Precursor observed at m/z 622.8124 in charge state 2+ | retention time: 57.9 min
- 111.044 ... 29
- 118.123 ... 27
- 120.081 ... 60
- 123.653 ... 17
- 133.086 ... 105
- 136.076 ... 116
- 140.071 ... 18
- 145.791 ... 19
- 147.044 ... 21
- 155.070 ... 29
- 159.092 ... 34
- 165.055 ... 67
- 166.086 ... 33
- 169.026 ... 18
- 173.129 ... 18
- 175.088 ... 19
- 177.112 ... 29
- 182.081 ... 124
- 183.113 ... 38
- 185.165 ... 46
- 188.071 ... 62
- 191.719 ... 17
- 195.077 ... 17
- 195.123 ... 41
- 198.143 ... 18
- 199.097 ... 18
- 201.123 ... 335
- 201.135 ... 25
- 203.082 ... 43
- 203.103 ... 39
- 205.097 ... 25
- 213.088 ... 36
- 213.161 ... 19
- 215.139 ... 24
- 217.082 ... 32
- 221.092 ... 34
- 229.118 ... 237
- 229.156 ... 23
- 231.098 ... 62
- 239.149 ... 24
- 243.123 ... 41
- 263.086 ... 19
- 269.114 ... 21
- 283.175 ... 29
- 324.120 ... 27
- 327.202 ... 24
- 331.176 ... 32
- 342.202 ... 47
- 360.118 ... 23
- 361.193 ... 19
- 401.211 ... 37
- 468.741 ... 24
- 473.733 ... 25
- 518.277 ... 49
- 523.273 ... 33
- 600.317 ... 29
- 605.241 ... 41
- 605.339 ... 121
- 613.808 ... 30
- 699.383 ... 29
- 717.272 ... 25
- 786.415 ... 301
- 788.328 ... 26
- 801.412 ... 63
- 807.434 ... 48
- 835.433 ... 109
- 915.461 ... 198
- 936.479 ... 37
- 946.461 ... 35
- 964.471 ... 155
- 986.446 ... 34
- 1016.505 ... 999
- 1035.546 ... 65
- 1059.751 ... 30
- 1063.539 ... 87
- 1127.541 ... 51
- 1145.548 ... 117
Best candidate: VETESVRYVY (confidence 0.99)
Modifications: none | Chemical formula: C56H85N13O19 | Monoisotopic mass: 1243.6085 Da | Precursor mass error: +1.4 ppm | Explained intensity: 64% | Cleavages seen: 9 of 9 | Protein match: Coatomer subunit delta (ARCN1, P48444) | Taxon: Homo sapiens | Precursor neutral mass: 1243.610 Da
Explained peaks: {"136.076": "Y immonium", "182.081": "y1", "201.123": "a2", "203.103": "internal ET-CO", "213.088": "internal ET-H2O", "217.082": "internal ES", "229.118": "b2", "231.098": "internal ET", "401.211": "b7++", "473.733": "b8-H2O++", "523.273": "b9-H2O++", "600.317": "y4", "613.808": "parent-H2O++", "699.383": "y5", "786.415": "y6", "801.412": "b7", "915.461": "y7", "936.479": "a8", "946.461": "b8-H2O", "964.471": "b8", "1016.505": "y8", "1035.546": "a9", "1063.539": "b9", "1127.541": "y9-H2O", "1145.548": "y9"}

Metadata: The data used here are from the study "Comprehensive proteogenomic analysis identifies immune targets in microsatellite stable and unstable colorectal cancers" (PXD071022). Species sampled: Homo sapiens. Conditions of this sample: material: primary tumor tissue (large intestine); clinical group: colorectal adenocarcinoma; extract: HLA class I peptides (W6/32 immunoprecipitation). Enzyme field: none; sample not digested. Instrument used: Orbitrap Ascend.